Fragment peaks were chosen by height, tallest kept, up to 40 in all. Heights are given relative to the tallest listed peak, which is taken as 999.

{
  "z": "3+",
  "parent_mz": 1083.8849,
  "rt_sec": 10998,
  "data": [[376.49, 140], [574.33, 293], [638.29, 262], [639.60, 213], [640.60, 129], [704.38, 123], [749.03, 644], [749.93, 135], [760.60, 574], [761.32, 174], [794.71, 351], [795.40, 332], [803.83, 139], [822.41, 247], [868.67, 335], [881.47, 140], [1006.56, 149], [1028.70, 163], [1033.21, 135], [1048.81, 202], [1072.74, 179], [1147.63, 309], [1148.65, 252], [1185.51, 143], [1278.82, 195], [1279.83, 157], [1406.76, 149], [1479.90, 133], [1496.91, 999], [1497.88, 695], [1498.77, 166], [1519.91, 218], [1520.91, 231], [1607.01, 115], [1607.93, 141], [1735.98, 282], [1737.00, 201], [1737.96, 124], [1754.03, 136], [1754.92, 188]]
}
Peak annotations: 376.49 y1 +K[+229.1629] | 638.29 y3 +FD | 794.71 y5 +GV | 881.47 y6 +S | 1028.70 y7 +F | 1496.91 y11 | 749.03 y11(2+) | 822.41 y12(2+) +F | 1048.81 b7 | 1147.63 b8 +V | 1278.82 b9 +M | 1406.76 b10 +Q | 1519.91 b11 +L | 760.60 b11(2+) | 1607.01 b12 +S | 1754.03 b13 +F | 1185.51 b18(2+) | 1479.90 y11-NH3 | 795.40 b12-H2O(2+) | 1735.98 b13-H2O | 868.67 b13-H2O(2+) | 1148.65 b8 13C | 1279.83 b9 13C | 1497.88 y11 13C | 1520.91 b11 13C | 1607.93 b12 13C | 1737.00 b13-H2O 13C
Rank 1: [+229.1629]-ITWTAMDVMQLSFPDQQFSGVFDK[+229.1629]
Estimated confidence: secure, 99%
Molecular formula: C143[13C]8H227N31[15N]2O42S2
Error: +1.1 ppm
Matched intensity: 78%
Backbone bonds with an ion: 12 of 23
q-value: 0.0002
Protein: Methyltransferase type 11 domain-containing protein (PAPYR_6439, A0ABQ8UF84)
Residues: 90-113
Species: Paratrimastix pyriformis
Measured neutral mass: 3248.633 Da
Order not shown by the fragments: I1-D7, P14-Q17, G20-V21, F22-D23

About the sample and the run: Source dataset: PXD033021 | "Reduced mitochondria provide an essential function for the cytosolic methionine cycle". Taxonomy: Paratrimastix pyriformis. Experimental condition: material: cells; tmt channels: differential centrifugation subcellular fractions (LOPIT). Cleaved with trypsin. MS instrument: Orbitrap Fusion | fragmentation: CID. Fragment m/z values are accurate only to about 0.5.